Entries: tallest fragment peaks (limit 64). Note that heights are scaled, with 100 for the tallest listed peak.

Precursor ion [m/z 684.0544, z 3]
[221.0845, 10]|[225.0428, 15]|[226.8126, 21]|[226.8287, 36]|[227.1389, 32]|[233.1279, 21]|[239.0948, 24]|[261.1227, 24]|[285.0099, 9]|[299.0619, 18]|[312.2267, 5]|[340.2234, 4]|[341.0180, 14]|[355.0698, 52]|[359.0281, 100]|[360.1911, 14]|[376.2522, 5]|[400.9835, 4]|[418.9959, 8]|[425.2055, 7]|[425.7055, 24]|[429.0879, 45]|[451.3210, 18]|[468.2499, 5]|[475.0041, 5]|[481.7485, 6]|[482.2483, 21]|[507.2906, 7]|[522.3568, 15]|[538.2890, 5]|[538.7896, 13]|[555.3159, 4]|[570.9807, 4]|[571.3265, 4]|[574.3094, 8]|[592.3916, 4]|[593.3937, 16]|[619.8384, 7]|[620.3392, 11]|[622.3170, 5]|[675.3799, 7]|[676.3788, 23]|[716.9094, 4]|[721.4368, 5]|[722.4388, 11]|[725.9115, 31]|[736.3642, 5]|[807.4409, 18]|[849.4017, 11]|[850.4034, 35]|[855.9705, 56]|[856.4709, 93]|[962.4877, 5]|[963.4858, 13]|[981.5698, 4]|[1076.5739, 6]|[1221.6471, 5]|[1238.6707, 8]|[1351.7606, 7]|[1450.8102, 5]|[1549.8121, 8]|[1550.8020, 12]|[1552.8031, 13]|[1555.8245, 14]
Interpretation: [Acetyl]-ALIPYVIEQTSK[TMTpro]GER
Estimated probability: 99%
Calculated monoisotopic mass: 2049.1431 Da; Precursor error: -0.8 ppm; Explained intensity: 31%; Bonds covered: 8 of 14; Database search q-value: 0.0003; From protein: ATP-dependent Clp protease proteolytic subunit (clpP, Q6MH11); Position in protein: 13-27; Species: Bdellovibrio bacteriovorus
Fragment annotation:
981.5698: y6
555.3159: y7(2+)
1238.6707: y8
619.8384: y8(2+)
1351.7606: y9
676.3788: y9(2+)
1450.8102: y10
725.9115: y10(2+)
807.4409: y11(2+)
855.9705: y12(2+)
570.9807: y12(3+)
227.1389: b2
340.2234: b3
1221.6471: y8-17
716.9094: y10-18(2+)
312.2267: a3
360.1911: internal PYV
856.4709: y12(2+) isotope

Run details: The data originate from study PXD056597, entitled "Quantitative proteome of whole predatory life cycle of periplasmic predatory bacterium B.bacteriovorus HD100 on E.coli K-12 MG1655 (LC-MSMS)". Sample source (organism): Bdellovibrio bacteriovorus HD100. The sample: strain: HD100 and K-12 MG1655; material: cell pellet; genotype: wild type; medium: Ca/HEPES buffer. Digestion protease: trypsin. The instrument used was Orbitrap Fusion Lumos.